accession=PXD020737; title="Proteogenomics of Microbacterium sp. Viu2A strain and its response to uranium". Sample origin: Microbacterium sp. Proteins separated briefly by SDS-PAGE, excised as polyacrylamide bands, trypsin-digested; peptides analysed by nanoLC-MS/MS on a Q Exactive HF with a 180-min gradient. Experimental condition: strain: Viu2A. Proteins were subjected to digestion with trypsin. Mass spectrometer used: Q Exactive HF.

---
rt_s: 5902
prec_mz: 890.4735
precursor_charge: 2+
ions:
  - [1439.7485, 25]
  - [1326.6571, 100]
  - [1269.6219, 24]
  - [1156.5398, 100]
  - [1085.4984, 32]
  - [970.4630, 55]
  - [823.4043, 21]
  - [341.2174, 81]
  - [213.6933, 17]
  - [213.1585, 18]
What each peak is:
ion	m/z
y8	823.4043
y9	970.4630
y10	1085.4984
y11	1156.5398
y12	1269.6219
y13	1326.6571
y14	1439.7485
b2	213.1585
b3	341.2174
Peptide call: IVQIGIADFANSAAYAR
Confidence in the match: 99%
Mods: none | Error: +0.5 ppm | Backbone bonds with an ion: 8 of 16 | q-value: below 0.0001 | Neutral mass: 1778.932 Da